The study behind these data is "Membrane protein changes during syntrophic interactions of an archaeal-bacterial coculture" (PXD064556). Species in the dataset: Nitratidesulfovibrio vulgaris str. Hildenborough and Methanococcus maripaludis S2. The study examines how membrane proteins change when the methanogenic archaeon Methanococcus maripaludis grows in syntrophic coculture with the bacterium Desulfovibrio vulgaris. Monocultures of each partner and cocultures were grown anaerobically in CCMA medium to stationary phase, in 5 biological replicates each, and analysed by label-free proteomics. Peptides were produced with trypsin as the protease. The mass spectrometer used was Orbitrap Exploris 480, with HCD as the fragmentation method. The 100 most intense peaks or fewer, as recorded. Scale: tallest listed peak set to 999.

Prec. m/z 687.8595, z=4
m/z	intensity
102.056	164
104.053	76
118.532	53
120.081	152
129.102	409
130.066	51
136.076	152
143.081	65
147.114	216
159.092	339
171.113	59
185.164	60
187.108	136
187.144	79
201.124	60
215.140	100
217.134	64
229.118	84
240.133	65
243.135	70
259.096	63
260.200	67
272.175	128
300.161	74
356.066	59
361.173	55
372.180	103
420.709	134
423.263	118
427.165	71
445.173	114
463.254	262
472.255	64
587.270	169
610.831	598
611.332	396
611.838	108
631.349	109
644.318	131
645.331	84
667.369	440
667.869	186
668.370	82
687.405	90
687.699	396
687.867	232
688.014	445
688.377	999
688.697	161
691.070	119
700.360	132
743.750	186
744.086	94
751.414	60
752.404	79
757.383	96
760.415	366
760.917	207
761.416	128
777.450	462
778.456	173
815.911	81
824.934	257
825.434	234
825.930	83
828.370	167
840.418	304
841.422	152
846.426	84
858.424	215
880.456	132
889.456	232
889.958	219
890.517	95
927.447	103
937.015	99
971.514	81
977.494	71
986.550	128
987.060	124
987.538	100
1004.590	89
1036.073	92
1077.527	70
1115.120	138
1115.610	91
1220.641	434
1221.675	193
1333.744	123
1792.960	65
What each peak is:
147.114	y1 +K
260.200	y2 +L
423.263	y3 +Y
777.450	y6 +PKE
890.517	y7 +L
1004.590	y8 +N
1220.641	y10 +SE
610.831	y10++
1333.744	y11 +I
667.369	y11++
760.415	y12++ +W
824.934	y13++ +E
889.456	y14++ +E
587.270	b5
700.360	b6 +I
757.383	b7 +G
858.424	b8 +T
971.514	b9 +I
129.102	y1-H2O
986.550	y8-H2O
987.538	y8-NH3
751.414	y12-H2O++
880.456	y14-H2O++
840.418	b8-H2O
420.709	b8-H2O++
977.494	b17-H2O++
187.108	a2
171.113	internal IG
187.144	internal TI-CO
201.124	internal IS
215.140	internal TI
229.118	internal DI
243.135	internal IE
259.096	internal EE
372.180	internal IEE
427.165	internal EEW-H2O
445.173	internal EEW
631.349	internal PKEYL
102.056	imm E
136.076	imm Y
159.092	imm W
611.332	y10++ M+1
611.838	y10++ M+2
667.869	y11++ M+1
668.370	y11++ M+2
760.917	y12++ M+1
761.416	y12++ M+2
778.456	y6 M+1
825.434	y13++ M+1
825.930	y13++ M+2
841.422	b8-H2O M+1
889.958	y14++ M+1
Peptide: DVKEDIGTIEEWISENLPKEYLK [0.99]
Chemical formula: C124H194N28O42
Bonds covered: 15 of 22
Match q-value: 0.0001
Taxon: Methanococcus maripaludis
Neutral mass: 2747.409 Da
Order not fixed by the main ion series: D1-D5, S14-E15, P18-E20